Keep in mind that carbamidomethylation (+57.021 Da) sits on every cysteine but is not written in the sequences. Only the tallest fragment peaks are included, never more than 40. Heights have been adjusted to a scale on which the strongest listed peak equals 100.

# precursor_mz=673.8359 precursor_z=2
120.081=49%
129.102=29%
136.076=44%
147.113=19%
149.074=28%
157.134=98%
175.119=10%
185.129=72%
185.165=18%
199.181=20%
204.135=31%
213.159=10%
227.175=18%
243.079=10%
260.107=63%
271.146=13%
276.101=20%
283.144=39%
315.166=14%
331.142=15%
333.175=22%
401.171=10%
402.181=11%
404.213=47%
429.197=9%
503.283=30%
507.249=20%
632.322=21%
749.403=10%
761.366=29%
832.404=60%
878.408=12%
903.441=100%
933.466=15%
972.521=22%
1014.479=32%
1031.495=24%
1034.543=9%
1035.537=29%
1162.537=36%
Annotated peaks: 147.113 [y1], 204.135 [y2], 333.175 [y3], 404.213 [y4], 503.283 [y5], 632.322 [y6], 761.366 [y7], 832.404 [y8], 903.441 [y9], 1031.495 [y10], 1162.537 [y11], 185.129 [b2], 1014.479 [b10], 129.102 [y1-H2O], 315.166 [y3-H2O], 507.249 [y10-H2O(2+)], 157.134 [a2], 260.107 [internal MQ], 331.142 [internal MQA], 402.181 [internal MQAA], 429.197 [internal AEEV]
Candidates:
1) AIMQAAEEVAEGK (99%)
Modifications: none
Monoisotopic mass: 1345.6548 Da
Error: +1.8 ppm
Intensity explained: 67%
Backbone bonds with an ion: 11 of 12
Protein match: fumarate hydratase (LOC101265278, A0A3Q7I742)
Protein positions: 103-115
Neutral mass: 1345.657 Da
Stretches of unproven order: A1-I2

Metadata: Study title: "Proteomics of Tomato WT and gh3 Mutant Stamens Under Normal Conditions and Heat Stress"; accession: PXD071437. Organism(s): Solanum lycopersicum. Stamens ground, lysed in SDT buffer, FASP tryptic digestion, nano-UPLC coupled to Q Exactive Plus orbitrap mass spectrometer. Recorded for this sample: strain: Micro-Tom; material: stamens from 10 mm floral buds. For digestion, trypsin was used.